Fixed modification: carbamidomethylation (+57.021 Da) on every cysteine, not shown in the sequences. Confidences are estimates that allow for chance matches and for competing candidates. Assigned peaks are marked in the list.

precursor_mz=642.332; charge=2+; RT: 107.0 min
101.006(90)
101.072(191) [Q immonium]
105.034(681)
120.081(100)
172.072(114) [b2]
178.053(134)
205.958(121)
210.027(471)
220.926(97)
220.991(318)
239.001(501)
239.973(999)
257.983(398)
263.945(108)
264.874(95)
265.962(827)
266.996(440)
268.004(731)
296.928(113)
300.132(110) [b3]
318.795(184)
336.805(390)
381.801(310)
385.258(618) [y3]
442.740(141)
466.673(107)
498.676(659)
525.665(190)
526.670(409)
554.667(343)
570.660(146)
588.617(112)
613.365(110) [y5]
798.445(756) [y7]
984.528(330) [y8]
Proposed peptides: {"GNQWGQLDPLR": 0.90}
Modified residues: none | Intensity explained: 19% | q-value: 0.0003 | Residues whose order the peaks leave open: G1-N2, G5-Q6, L7-D8, P9-R11

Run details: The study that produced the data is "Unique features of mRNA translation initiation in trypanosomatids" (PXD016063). Species listed for the study: Leishmania tarentolae and Trypanosoma cruzi strain CL Brener. Digested with trypsin. Source instrument: Q Exactive.